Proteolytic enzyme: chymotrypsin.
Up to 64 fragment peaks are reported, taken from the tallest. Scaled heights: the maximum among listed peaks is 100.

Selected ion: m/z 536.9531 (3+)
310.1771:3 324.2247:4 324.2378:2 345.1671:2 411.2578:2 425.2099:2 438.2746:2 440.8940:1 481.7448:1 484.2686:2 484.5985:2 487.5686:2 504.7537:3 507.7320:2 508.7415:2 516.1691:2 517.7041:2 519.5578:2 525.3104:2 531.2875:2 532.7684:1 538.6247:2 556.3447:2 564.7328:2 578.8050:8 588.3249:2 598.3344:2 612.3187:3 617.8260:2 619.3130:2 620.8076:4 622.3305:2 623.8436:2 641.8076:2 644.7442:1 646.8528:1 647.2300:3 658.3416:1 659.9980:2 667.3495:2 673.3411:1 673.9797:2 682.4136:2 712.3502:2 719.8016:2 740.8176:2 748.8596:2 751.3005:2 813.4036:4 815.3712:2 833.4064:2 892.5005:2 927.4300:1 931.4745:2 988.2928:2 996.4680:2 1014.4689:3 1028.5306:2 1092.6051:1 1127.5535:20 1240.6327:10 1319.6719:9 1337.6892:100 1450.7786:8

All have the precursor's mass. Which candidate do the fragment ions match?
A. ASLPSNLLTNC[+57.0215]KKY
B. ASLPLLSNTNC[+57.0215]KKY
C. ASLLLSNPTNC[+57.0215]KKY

ASLPLLSNTNC[+57.0215]KKY, candidate B. Looking at matched b and y ions, we get 7 for A, 12 for B and 6 for C.

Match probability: 99%
Peak labels:
310.1771: y2 +KY
438.2746: y3 +K
712.3502: y5 +NC[+57.0215]
813.4036: y6 +T
927.4300: y7 +N
1014.4689: y8 +S
507.7320: y8²⁺
1127.5535: y9 +L
1240.6327: y10 +L
1337.6892: y11 +P
1450.7786: y12 +L
682.4136: b7
996.4680: y8-H2O
612.3187: y10-NH3²⁺
1319.6719: y11-H2O
411.2578: internal-SLPL